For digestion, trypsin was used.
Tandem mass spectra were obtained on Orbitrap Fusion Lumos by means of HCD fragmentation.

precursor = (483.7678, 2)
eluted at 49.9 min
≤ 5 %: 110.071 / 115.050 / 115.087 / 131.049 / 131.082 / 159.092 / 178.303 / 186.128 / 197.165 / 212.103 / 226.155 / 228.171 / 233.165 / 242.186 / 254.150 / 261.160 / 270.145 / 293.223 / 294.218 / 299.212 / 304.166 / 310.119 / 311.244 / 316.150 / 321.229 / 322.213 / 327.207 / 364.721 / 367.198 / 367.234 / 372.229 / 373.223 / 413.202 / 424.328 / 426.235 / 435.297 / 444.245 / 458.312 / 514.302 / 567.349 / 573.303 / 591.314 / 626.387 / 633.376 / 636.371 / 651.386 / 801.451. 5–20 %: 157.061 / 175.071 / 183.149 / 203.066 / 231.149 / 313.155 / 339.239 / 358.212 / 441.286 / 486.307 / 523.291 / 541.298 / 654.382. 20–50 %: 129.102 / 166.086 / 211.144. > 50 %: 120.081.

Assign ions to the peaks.
F immonium 120.081; y1 166.086; a2 175.071; int(PL-CO) 183.149; b2 203.066; int(PL) 211.144; int(KP) 226.155; int(LF-CO) 233.165; int(LK) 242.186; int(LF) 261.160; y2 313.155; b3 316.150; int(LKP) 339.239; int(PLF) 358.212; y3 426.235; b4 444.245; int(KPLF) 486.307; y4 523.291; b5 541.298; a6 626.387; b6-H2O 636.371; y5 651.386; b6 654.382; b7 801.451

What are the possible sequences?
1. SDLKPLFF (secure)